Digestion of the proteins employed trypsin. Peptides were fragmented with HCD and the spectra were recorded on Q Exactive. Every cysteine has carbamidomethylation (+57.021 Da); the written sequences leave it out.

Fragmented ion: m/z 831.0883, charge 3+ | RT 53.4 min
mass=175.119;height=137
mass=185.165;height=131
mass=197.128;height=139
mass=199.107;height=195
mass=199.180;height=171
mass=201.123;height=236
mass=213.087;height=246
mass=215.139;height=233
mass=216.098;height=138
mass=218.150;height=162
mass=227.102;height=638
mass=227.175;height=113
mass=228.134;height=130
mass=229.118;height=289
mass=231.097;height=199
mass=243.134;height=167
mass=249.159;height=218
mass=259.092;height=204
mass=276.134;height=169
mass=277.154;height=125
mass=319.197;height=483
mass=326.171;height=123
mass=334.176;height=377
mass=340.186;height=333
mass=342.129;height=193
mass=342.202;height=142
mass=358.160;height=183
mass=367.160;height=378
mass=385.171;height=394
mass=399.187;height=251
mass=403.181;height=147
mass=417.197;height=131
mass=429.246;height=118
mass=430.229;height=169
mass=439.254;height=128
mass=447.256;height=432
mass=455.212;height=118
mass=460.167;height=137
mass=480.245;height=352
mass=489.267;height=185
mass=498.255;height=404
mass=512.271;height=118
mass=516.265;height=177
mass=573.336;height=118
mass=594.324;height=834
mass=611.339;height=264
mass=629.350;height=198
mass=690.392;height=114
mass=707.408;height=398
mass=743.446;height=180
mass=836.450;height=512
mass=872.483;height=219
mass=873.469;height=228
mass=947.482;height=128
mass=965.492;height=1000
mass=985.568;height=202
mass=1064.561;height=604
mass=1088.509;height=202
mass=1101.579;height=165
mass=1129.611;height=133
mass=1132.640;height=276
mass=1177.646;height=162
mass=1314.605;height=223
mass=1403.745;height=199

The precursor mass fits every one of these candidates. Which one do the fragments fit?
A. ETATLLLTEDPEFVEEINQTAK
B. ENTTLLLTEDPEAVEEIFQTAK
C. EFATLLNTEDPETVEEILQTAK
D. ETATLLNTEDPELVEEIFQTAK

Final answer: D, ETATLLNTEDPELVEEIFQTAK. b and y ions matched in the spectrum: 7 for A, 8 for B, 4 for C and 16 for D.

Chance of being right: 99%
Ions assigned:
197.128,int(TL-H2O)
199.107,int(PE-CO)
199.180,int(LL-CO)
201.123,y2-NH3
213.087,b2-H2O
215.139,int(TL)
216.098,int(NT)
218.150,y2
227.102,int(PE)
227.175,int(LL)
228.134,int(LN)
229.118,int(VE)
231.097,b2
243.134,int(EL)
259.092,int(EE)
276.134,int(FQ)
319.197,y3
340.186,int(PEL)
342.129,int(EDP)
342.202,int(ELV)
358.160,int(VEE)
385.171,b4-H2O
403.181,b4
429.246,y4-H2O
430.229,y4-NH3
439.254,int(PELV)
447.256,y4
455.212,int(DPEL)
460.167,int(NTED)
498.255,b5-H2O
516.265,b5
594.324,y5
611.339,b6-H2O
629.350,b6
707.408,y6
836.450,y7
947.482,y8-H2O
965.492,y8
1064.561,y9
1088.509,b10
1177.646,y10
1314.605,b12
1403.745,y12